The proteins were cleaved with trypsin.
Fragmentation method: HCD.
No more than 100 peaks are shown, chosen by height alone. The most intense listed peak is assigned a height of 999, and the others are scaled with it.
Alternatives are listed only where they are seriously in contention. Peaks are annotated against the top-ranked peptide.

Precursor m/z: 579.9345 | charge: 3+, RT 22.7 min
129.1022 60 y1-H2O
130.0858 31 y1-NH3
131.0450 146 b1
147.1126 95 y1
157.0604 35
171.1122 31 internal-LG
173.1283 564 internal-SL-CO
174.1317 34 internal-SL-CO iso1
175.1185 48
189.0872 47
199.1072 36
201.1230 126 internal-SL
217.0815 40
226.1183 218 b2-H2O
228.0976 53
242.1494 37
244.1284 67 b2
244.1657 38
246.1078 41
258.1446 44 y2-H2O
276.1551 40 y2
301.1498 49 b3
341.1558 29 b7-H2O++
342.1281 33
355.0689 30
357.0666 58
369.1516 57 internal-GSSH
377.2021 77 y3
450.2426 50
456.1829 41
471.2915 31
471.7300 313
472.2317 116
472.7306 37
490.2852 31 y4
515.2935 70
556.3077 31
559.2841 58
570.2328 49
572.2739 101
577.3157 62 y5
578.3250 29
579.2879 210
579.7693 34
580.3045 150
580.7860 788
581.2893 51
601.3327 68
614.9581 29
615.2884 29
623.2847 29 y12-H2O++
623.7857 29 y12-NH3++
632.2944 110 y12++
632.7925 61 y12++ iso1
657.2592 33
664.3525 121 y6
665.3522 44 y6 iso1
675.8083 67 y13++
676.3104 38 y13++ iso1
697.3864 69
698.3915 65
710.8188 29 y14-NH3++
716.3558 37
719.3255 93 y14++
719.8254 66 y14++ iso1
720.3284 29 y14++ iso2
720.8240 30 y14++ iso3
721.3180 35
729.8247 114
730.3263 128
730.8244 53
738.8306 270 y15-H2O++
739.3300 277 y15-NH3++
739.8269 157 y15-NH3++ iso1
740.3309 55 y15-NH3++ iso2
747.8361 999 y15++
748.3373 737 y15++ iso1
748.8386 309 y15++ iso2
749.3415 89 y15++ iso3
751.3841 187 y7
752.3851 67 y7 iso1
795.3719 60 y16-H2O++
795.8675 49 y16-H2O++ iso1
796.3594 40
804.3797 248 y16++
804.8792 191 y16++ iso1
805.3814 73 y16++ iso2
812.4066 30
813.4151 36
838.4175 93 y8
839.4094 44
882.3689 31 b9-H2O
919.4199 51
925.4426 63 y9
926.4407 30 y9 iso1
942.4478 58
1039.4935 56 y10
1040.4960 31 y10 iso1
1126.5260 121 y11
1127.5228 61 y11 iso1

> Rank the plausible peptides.
1) [Carbamyl]-SLGSSHSNSSSSSLTEK (confidence 99%)

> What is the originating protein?
Protein FAM76B (FAM76B, Q5HYJ3), residues 148 to 164.

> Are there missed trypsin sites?
No missed sites.

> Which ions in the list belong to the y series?
y1, y2, y3, y4, y5, y6, y7, y8, y9, y10, y11, y12, y13, y14, y15 and y16.

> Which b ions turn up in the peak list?
b1, b2 and b3.